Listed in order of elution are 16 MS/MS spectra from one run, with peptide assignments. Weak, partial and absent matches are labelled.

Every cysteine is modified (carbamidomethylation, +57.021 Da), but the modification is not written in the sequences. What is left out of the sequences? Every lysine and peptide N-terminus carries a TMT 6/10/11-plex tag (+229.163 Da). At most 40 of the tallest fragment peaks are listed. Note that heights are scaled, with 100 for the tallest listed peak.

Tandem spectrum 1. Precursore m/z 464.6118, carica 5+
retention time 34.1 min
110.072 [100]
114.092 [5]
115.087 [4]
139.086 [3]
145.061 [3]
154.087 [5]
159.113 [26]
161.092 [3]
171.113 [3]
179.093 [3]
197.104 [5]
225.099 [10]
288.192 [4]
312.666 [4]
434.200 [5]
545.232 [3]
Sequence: DRNNHCAIAS[Phospho]LAQYPT[Phospho]V [unlikely]; or DRNNHCAIASLAQY[Phospho]PT[Phospho]V [unlikely]; or DRNNHCAIAS[Phospho]LAQY[Phospho]PTV [unlikely]
Peak annotations (top candidate):
110.072	immonium H

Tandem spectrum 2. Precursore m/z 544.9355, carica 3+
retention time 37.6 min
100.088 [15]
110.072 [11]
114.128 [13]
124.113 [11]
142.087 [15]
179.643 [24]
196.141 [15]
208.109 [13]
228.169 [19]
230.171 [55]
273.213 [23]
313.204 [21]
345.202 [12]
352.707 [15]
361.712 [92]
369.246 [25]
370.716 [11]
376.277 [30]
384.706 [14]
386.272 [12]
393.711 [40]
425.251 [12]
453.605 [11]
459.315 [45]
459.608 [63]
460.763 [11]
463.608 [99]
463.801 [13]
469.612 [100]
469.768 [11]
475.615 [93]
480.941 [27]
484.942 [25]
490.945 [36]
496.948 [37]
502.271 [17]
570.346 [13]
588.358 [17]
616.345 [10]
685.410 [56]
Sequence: unknown

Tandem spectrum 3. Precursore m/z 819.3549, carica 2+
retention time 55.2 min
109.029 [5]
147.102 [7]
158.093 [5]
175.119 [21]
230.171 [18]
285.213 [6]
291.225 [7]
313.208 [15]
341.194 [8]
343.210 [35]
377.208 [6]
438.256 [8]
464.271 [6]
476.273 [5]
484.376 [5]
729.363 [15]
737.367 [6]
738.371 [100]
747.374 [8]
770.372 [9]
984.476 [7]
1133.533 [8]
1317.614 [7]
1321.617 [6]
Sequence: no reliable match

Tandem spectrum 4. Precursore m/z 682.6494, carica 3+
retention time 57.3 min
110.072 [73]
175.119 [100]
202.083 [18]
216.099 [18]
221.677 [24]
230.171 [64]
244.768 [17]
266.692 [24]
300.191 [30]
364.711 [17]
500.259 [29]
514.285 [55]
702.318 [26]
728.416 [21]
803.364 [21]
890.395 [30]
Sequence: not identified

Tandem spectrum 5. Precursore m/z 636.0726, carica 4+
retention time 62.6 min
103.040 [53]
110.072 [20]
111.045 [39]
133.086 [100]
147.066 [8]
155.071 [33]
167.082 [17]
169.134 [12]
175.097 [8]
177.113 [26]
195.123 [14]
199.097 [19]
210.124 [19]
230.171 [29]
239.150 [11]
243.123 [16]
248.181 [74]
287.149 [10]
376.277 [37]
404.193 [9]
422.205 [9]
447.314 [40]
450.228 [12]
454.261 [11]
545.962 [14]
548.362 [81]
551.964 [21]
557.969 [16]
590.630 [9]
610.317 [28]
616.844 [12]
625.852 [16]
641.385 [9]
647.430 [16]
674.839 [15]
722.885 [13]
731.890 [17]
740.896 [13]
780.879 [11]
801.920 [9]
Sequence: none found

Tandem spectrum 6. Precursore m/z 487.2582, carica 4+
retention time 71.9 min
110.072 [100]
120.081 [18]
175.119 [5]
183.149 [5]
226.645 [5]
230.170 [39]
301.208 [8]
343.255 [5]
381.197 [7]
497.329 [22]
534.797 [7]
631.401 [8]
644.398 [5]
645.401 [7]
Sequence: APVFHPPIHHS[Phospho]LER [possible]
Peak annotations:
110.072	immonium H
120.081	immonium F
175.119	y1
230.170	whole tag
301.208	b1
497.329	b3
644.398	b4

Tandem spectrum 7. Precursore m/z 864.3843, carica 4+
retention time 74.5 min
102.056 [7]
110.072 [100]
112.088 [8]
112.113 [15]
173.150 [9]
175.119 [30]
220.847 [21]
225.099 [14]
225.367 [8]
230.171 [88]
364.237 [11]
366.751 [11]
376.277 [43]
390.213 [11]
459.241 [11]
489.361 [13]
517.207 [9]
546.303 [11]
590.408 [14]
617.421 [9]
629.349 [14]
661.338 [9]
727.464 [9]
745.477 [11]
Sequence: no confident match

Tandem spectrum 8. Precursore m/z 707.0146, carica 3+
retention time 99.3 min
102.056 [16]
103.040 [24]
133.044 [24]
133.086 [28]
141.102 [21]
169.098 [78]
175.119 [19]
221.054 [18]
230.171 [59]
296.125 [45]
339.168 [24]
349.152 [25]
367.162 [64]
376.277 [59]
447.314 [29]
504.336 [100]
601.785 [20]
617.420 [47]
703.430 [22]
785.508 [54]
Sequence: not identified

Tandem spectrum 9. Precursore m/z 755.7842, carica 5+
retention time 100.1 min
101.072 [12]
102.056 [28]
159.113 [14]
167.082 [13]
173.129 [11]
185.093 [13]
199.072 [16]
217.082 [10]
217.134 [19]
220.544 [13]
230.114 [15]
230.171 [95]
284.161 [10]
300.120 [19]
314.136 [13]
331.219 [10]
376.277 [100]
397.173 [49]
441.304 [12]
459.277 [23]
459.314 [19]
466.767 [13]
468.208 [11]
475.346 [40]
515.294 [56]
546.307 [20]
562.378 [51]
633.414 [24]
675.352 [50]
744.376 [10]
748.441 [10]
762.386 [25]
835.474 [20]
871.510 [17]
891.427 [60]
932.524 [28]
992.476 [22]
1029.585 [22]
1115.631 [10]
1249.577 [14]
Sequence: unassigned

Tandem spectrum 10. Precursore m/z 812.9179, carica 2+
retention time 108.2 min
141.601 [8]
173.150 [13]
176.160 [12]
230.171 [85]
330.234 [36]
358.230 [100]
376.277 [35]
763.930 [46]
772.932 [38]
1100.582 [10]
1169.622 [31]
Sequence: no confident match

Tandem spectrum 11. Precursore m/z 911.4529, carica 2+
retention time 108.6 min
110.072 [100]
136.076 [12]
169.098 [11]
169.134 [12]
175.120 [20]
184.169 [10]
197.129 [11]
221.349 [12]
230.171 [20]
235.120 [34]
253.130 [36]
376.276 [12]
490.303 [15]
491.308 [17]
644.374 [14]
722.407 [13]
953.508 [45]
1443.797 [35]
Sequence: unknown

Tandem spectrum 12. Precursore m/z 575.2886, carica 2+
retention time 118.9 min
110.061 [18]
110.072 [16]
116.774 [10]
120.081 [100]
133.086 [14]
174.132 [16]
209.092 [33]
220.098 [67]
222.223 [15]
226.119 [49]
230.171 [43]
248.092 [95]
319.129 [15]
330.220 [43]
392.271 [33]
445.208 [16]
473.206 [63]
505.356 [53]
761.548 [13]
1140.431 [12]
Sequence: no reliable match

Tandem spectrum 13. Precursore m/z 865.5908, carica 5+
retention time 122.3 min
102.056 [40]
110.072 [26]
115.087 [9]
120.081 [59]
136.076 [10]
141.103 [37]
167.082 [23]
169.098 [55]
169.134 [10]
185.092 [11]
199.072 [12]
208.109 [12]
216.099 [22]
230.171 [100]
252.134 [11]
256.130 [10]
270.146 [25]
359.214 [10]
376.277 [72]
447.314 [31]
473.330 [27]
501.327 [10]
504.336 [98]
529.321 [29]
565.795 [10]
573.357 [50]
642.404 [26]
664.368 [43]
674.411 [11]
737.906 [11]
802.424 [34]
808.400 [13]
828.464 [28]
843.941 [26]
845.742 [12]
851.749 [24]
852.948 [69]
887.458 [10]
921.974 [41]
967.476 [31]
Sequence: no confident match

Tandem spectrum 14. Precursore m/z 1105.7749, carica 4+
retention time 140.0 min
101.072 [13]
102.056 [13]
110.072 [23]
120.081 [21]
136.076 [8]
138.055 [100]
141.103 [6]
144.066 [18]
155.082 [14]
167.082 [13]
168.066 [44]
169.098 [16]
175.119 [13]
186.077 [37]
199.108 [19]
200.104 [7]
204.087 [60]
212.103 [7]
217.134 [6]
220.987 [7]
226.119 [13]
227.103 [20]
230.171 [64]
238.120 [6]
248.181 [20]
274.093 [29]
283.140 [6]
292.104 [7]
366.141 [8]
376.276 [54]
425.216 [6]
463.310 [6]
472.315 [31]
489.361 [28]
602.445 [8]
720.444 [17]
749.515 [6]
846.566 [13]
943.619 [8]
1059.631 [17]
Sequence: not identified

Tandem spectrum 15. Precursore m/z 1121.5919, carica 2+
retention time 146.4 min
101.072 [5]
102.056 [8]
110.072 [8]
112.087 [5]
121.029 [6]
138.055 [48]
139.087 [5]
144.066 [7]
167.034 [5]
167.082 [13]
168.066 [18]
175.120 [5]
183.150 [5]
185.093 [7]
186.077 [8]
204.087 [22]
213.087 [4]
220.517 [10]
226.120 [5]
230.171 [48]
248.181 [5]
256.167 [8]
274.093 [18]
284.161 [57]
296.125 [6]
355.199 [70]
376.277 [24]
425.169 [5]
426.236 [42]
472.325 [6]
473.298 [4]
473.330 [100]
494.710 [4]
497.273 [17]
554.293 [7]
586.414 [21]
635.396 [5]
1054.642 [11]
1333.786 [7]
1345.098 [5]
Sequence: RSCGS[Phospho]AGSPPPRHLPK [unlikely]; or RSCGSAGS[Phospho]PPPRHLPK [unlikely]; or RS[Phospho]CGSAGSPPPRHLPK [unlikely]
Peak annotations (top candidate):
110.072	immonium H
112.087	immonium R-NH3
230.171	whole tag
376.277	y1
473.298	b2
473.330	y2
586.414	y3

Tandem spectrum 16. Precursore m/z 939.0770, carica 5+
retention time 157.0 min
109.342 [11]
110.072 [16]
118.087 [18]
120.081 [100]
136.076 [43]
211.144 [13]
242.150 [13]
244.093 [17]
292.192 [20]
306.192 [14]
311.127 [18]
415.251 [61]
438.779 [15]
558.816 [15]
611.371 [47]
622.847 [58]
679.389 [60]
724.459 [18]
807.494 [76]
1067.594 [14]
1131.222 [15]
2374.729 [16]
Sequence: none found

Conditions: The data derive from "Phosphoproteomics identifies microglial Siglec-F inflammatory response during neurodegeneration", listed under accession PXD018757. Sample origin: Mus musculus. Phosphoproteomics of mouse models of neurodegeneration (CK-p25, 5XFAD, Tau P301S) in hippocampus and cortex, compared with wild-type or control mice. TMT-multiplexed peptides were enriched for phosphotyrosine, MAPK/CDK substrate motifs or global phosphopeptides. Protease used: trypsin. Fragmentation mode: HCD.